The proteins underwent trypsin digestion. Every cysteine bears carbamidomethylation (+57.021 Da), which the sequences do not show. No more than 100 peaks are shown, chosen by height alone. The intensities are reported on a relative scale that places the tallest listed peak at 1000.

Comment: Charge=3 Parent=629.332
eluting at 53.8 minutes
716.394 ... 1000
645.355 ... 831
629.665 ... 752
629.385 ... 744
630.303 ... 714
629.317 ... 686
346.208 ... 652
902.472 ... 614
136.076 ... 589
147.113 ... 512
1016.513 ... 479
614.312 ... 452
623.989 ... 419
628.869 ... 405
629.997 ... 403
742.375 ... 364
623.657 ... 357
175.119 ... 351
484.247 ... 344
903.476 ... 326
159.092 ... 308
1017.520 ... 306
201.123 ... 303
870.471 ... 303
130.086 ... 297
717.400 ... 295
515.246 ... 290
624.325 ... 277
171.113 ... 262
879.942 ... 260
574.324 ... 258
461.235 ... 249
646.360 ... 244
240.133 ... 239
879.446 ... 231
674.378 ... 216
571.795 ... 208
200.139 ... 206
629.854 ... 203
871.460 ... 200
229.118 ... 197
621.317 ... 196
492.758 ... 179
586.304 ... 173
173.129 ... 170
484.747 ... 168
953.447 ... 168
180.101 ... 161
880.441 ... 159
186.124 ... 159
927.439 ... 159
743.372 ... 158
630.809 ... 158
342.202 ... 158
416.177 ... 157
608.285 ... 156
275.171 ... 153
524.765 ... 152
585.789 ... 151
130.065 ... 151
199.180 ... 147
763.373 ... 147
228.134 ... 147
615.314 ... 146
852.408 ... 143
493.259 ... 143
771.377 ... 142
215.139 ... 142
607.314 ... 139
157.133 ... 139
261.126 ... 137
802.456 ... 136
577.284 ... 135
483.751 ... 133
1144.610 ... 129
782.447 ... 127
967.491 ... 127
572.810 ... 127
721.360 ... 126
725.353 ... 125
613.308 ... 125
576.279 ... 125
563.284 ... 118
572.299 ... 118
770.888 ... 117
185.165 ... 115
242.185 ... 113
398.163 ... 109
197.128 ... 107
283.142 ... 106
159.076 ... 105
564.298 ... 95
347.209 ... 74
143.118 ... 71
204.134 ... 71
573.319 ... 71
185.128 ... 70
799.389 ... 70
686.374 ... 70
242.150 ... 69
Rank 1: KGDDVVQKNWAAIDAGAK
Probability correct: 99%
Mods: none | Elemental formula: C82H132N24O27 | Matched intensity: 57% | Cleavages seen: 15 of 17 | Observed mass: 1884.974 Da
Labelled peaks: y1-NH3+ at 130.086, y1+ at 147.113, int(AI-CO) at 157.133, immonium W at 159.092, int(AI) at 185.128, b2+ at 186.124, y2-H2O+ at 200.139, y2-NH3+ at 201.123, int(VQ) at 228.134, int(ID) at 229.118, y3+ at 275.171, b3-H2O+ at 283.142, y4+ at 346.208, y4+ 13C at 347.209, b4-H2O+ at 398.163, b4+ at 416.177, y5+ at 461.235, b9-H2O++ at 483.751, b9-NH3++ at 484.247, b9-NH3++ 13C at 484.747, b9++ at 492.758, b9++ 13C at 493.259, b5+ at 515.246, y11-NH3++ at 564.298, y11++ at 572.810, y6+ at 574.324, b10-NH3++ at 577.284, b6+ at 614.312, b6+ 13C at 615.314, b11++ at 621.317, prec-NH3+++ at 623.657, prec-NH3+++ 13C at 623.989, prec-NH3+++ 13C2 at 624.325, y7+ at 645.355, y7+ 13C at 646.360, y13++ at 686.374, y8+ at 716.394, y8+ 13C at 717.400, b7-NH3+ at 725.353, b7+ at 742.375, b7+ 13C at 743.372, b14++ at 770.888, b8+ at 870.471, y17++ at 879.446, y17++ 13C at 879.942, y17++ 13C2 at 880.441, y9+ at 902.472, y9+ 13C at 903.476, b9-NH3+ at 967.491, y10+ at 1016.513, y10+ 13C at 1017.520, y11+ at 1144.610